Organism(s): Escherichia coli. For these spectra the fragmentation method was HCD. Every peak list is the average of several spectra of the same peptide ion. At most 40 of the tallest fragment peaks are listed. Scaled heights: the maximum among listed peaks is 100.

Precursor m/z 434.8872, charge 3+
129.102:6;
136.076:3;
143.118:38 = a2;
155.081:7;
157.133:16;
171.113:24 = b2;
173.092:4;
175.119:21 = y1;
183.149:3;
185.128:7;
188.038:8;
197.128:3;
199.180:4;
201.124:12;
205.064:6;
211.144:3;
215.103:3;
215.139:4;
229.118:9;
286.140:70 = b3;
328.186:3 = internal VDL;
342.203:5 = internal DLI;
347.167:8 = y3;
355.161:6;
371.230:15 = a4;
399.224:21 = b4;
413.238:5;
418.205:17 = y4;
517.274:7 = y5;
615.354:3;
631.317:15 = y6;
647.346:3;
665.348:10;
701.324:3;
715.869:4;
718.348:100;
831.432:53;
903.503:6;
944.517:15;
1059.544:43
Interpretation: AVDLIC(cam)NVAGDR
Est. probability: 99%
Chemical formula: C53H91N17O19S | Calculated monoisotopic mass: 1301.6398 Da | Matched intensity: 41% | Order taken from the database: A1-V2, I5-C6, G10-D11